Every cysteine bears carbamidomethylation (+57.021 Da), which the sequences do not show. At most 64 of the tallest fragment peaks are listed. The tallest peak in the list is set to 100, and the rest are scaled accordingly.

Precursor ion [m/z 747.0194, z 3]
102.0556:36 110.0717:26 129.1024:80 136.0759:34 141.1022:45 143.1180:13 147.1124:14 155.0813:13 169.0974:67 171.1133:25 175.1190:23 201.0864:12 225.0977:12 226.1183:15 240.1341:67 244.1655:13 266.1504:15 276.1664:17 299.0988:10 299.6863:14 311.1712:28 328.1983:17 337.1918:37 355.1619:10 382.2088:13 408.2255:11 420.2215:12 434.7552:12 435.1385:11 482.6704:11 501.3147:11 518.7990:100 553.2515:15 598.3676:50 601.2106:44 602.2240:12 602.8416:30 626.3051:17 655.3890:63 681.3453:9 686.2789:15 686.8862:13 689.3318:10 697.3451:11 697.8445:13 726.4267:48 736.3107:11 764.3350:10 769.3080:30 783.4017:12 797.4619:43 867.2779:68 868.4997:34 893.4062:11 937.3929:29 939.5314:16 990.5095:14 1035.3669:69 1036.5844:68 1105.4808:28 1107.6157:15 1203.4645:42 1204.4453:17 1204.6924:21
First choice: [-17.0265]-QRS[+79.9663]PS[+79.9663]PAPAPAPAAAAGPPTRK
Posterior probability: 99%
Other candidates: none
Elemental formula: C91H149N29O33P2 | Calculated monoisotopic mass: 2238.0348 Da | Bond coverage: 14 of 21 | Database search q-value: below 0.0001 | Residues the ladder does not order: Q1-S3, P4-A7, P19-R21
Peak annotations: 129.1024 is y1-H2O, 141.1022 is int. PA-CO, 147.1124 is y1, 155.0813 is int. GP, 169.0974 is int. PA, 226.1183 is int. AGP, 240.1341 is int. APA, 266.1504 is int. PAP, 299.6863 is y5^2+, 311.1712 is int. APAA, 328.1983 is y6^2+, 382.2088 is int. PAAAA, 408.2255 is int. PAPAA, 434.7552 is y9^2+, 435.1385 is b3, 482.6704 is b8^2+, 501.3147 is y4, 518.7990 is y11^2+, 553.2515 is b11-H3PO4^2+, 598.3676 is y5, 601.2106 is b5-H3PO4, 602.8416 is y13^2+, 655.3890 is y6, 686.2789 is b13^2+, 686.8862 is y15^2+, 726.4267 is y7, 769.3080 is b7-H3PO4, 797.4619 is y8, 867.2779 is b7, 868.4997 is y9, 937.3929 is b9-H3PO4, 939.5314 is y10, 1035.3669 is b9, 1036.5844 is y11, 1105.4808 is b11-H3PO4, 1107.6157 is y12, 1203.4645 is b11, 1204.6924 is y13

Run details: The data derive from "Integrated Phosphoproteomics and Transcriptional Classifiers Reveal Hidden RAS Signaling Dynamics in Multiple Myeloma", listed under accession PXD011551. Sample origin: Homo sapiens. The sample: health: multiple myeloma; strain: MM.1S; extract: phosphopeptide enrichment (Fe3+-IMAC). The digest was prepared with trypsin. Acquisition: HCD on Q Exactive Plus.